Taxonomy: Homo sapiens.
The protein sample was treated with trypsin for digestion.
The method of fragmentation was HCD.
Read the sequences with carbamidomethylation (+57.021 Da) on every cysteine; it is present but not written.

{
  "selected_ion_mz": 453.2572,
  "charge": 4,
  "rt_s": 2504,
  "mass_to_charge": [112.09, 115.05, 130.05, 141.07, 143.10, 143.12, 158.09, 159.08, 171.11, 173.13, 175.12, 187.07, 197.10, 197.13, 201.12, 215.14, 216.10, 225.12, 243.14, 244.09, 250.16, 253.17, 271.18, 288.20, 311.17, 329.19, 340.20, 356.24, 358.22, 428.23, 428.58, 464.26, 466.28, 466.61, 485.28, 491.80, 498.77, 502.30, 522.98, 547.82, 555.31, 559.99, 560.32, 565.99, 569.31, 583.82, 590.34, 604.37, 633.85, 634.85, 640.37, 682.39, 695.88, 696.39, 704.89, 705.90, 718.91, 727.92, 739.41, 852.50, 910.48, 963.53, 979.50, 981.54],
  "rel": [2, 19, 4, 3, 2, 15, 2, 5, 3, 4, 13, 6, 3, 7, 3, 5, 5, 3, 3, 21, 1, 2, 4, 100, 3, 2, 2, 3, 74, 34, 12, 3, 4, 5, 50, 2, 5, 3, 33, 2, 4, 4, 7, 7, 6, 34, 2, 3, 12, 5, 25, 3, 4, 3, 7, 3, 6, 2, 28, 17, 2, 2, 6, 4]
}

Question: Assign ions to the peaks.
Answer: {"175.12": "y1", "288.20": "y2", "502.30": "y4", "358.22": "y6²⁺", "464.26": "y8²⁺", "428.58": "y11³⁺", "466.28": "y12³⁺", "485.28": "y13³⁺", "522.98": "y14³⁺", "565.99": "y15³⁺", "115.05": "b2", "244.09": "b3", "158.09": "y1-NH3", "271.18": "y2-NH3", "910.48": "y8-NH3", "590.34": "y10-NH3²⁺", "633.85": "y11-NH3²⁺", "718.91": "y13-NH3²⁺", "963.53": "b10-NH3", "695.88": "b14-NH3²⁺", "216.10": "a3", "143.12": "internal LG-CO", "159.08": "internal GE-CO", "171.11": "internal LG", "173.13": "internal IS-CO", "187.07": "internal GE", "201.12": "internal IS", "215.14": "internal EL-CO", "225.12": "internal EL-H2O", "243.14": "internal EL", "428.23": "internal DGRV", "112.09": "immonium R-NH3", "466.61": "y12³⁺ M+1"}

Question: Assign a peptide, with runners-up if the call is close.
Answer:
1. GGELGISLRPDGRVDIR, very strong, 99%

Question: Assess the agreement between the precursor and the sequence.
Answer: m/z calculated: 453.2537. Resulting error: +7.7 ppm.

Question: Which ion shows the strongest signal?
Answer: The peak at m/z 288.20 is y2: the last 2 residues (IR), charge 1+.

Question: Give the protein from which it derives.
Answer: Phenazine biosynthesis-like domain-containing protein (PBLD, P30039), residues 259 to 275.